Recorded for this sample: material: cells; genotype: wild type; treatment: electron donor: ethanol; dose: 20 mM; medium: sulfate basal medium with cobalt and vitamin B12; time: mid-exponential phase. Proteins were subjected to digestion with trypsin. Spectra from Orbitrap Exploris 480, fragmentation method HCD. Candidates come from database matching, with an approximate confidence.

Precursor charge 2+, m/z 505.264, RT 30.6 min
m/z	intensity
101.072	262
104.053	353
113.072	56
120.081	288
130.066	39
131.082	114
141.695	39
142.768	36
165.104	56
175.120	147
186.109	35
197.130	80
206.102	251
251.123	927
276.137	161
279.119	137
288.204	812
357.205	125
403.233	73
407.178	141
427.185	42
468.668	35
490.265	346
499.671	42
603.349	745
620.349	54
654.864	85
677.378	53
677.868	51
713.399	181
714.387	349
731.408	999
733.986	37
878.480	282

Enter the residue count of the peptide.
8 amino acid residues.

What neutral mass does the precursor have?
That works out to 1008.513 Da: (m/z − 1.00728) × 2.

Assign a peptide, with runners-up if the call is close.
MFQLSDLR
Posterior probability: 99%

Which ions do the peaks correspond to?
y1 (175.12), y2 (288.20), y3 (403.23), y4 (490.27), y5 (603.35), y6 (731.41), y7 (878.48), b2 (279.12), b3 (407.18), y6-H2O (713.40), y6-NH3 (714.39), y6-H2O(2+) (357.21), a2 (251.12), FQ internal (276.14), imm. Q (101.07), imm. M (104.05), imm. F (120.08)

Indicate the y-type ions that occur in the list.
y1, y2, y3, y4, y5, y6 and y7.